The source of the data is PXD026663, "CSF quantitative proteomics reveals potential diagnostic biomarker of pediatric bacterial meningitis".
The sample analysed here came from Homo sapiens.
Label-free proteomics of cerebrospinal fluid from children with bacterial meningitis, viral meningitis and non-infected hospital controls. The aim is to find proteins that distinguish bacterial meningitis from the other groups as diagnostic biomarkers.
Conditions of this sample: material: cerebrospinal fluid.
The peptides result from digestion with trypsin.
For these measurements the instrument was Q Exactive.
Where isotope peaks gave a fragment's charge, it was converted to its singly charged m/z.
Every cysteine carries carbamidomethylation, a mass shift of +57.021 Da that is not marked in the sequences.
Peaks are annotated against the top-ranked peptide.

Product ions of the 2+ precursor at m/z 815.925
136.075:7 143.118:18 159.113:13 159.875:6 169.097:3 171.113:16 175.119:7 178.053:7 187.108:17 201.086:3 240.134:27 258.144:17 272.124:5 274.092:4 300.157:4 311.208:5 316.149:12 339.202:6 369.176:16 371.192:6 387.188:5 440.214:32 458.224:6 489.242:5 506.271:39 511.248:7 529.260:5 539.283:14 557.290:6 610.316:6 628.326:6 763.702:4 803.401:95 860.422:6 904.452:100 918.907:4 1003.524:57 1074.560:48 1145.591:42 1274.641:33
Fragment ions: y1 +R (175.119) | y4 +PYA (506.271) | y7 +PAE (803.401) | y8 +T (904.452) | y9 +V (1003.524) | y10 +A (1074.560) | y11 +A (1145.591) | y12 +E (1274.641) | b2 +AV (171.113) | b3 +S (258.144) | b6 +VEA (557.290) | b7 +A (628.326) | y4-NH3 (489.242) | y10-NH3(2+) (529.260) | b3-H2O (240.134) | b4-H2O (339.202) | b6-H2O (539.283) | b7-H2O (610.316) | a2 (143.118) | internal-VS-CO (159.113) | internal-PA (169.097) | internal-VS (187.108) | internal-EA (201.086) | internal-EAA (272.124) | internal-VEA (300.157) | internal-SVE (316.149) | internal-VEAA (371.192) | internal-SVEA (387.188) | Y immonium (136.075)
Best match: AVSVEAAVTPAEPYAR
Est. probability: 99%
Competing matches: none found
Modifications: none
Monoisotopic mass: 1629.8362 Da
Intensity explained: 86%
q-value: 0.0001
Taxon: Homo sapiens
Observed mass: 1629.835 Da